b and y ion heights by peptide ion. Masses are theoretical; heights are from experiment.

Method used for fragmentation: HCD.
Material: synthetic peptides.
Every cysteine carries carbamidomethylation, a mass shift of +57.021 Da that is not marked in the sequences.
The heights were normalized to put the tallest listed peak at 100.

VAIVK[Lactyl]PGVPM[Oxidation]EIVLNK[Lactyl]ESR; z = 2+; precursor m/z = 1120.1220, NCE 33
171.113 14 b2
175.119 10 y1
262.151 5 y2
284.197 58 b3
383.265 20 b4
391.194 5 y3
583.381 15 b5
591.310 7 y4
702.364 44 y11 2+
705.353 10 y5
737.456 5 b7
818.437 15 y6
828.935 38 y14 2+
836.524 6 b8
917.505 15 y7
928.993 9 y15 2+
1030.589 11 y8
1159.632 9 y9
1306.667 2 y10
1403.720 69 y11
1502.788 3 y12
1559.810 6 y13
1656.863 100 y14
1856.979 7 y15

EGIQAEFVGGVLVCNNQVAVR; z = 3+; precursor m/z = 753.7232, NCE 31
175.119 100 y1
187.071 12 b2
274.187 16 y2
300.155 23 b3
345.224 35 y3
428.214 14 b4
444.293 3 y4
480.738 16 y8 2+
499.251 16 b5
530.272 22 y9 2+
572.352 7 y5
628.294 13 b6
686.394 7 y6
693.370 7 y13 2+
775.362 11 b7
800.437 46 y7
874.430 3 b8
931.452 3 b9
960.468 45 y8
980.507 14 y18 2+
988.473 19 b10
1059.536 14 y9
1087.542 23 b11
1172.620 10 y10
1385.732 6 y13

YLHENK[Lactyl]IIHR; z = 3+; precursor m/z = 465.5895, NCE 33
156.593 5 y2 2+
175.119 70 y1
213.135 6 y3 2+
277.155 3 b2
312.178 51 y2
414.214 11 b3
425.262 100 y3
429.211 9 b6 2+
491.277 3 y7 2+
538.346 36 y4
542.295 2 b8 2+
543.256 9 b4
559.807 41 y8 2+
616.349 6 y9 2+
657.299 13 b5
738.462 8 y5
852.505 21 y6
857.415 20 b6
970.499 2 b7
981.548 33 y7